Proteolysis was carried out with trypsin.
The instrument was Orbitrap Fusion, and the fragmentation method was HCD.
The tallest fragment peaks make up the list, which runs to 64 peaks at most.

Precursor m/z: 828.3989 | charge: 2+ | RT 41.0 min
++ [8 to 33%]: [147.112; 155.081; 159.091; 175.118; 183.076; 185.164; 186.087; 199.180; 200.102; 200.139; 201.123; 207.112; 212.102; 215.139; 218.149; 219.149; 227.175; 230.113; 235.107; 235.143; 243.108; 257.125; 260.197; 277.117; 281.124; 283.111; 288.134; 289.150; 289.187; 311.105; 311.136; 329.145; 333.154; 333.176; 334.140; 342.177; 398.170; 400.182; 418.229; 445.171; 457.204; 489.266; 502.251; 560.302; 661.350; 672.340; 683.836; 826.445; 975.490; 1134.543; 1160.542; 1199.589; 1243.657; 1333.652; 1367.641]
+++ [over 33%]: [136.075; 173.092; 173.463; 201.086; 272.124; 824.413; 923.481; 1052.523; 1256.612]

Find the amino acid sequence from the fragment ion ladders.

Precursor: m/z 828.3989; charge: 2+; neutral mass: 1654.783 Da.

From a start of water plus a proton (19.018), the y ions read from the C-terminal end:
y1 147.112: +128.094 = K
y2 218.149: +71.037 = A
y3 289.187: +71.038 = A
y4 418.229: +129.042 = E
y5 489.266: +71.037 = A
y6 560.302: +71.036 = A
y7 661.350: +101.048 = T
y8 824.413: +163.063 = Y
y9 923.481: +99.068 = V
y10 1052.523: +129.042 = a gap consistent with E
y11 1199.589: +147.066 = F
y12 1256.612: +57.023 = G
End of the y ladder to MH+: 399.18 = an unassigned stretch

Here is the b series, read from the N-terminus and starting from a proton (1.007):
b2 201.086: +200.079 = a mass that would fit A + E
b3 272.124: +71.038 = A
b4 400.182: +128.058 = Q
b5 457.204: +57.022 = G

What the steps support is (200.079 Da)AQGF(129.042 Da)VYTAAEAAK; they leave the rest open.

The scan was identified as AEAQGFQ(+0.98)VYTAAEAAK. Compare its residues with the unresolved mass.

200.079: AE, 200.080 by calculation
129.042: Q(+0.98), 129.043 by calculation
Its calculated mass is 1654.784 Da, and the precursor gives 1654.783.

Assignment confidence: near certain
Peak labels: 136.08 imm(Y); 147.11 y1; 173.09 a2; 183.08 b2-H2O; 186.09 internal-QG; 200.10 internal-AQ; 200.14 y2-H2O; 201.09 b2; 201.12 y2-NH3; 218.15 y2; 257.13 internal-AQG; 272.12 b3; 277.12 internal-FQ(+0.98); 289.19 y3; 311.14 internal-EAQ-H2O; 329.15 internal-EAQ; 333.15 internal-QGF; 334.14 internal-GFQ(+0.98); 400.18 b4; 418.23 y4; 457.20 b5; 489.27 y5; 560.30 y6; 661.35 y7; 683.84 y13-H2O^2; 824.41 y8; 923.48 y9; 1052.52 y10; 1199.59 y11; 1256.61 y12; 1367.64 y13-NH3